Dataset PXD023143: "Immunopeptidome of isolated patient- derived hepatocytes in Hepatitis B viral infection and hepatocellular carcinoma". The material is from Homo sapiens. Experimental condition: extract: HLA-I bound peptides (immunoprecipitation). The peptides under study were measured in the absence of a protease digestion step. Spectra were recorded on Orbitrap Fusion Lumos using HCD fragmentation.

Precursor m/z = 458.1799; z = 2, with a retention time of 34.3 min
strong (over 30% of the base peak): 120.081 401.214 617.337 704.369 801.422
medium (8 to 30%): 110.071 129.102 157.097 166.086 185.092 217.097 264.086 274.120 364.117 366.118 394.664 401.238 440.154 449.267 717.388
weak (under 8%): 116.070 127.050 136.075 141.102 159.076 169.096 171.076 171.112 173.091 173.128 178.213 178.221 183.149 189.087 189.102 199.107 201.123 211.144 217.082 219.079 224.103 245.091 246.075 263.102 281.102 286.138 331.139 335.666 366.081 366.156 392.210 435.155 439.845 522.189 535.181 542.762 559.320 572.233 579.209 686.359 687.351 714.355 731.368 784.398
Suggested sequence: SEM(ox)ASGGNF
Confidence: 0.99
Mods: oxidation on M3 | Source protein: Beta-defensin 1 (DEFB1, P60022) | Position in protein: 16-24 | Protein's organism: Homo sapiens | Precursor neutral mass: 914.345 Da
Assignments:
120.081 → Imm-F
166.086 → y1
189.087 → a2
217.082 → b2
263.102 → y2-NH3
364.117 → b3
435.155 → b4
522.189 → b5
572.233 → b7-CH4SO
579.209 → b6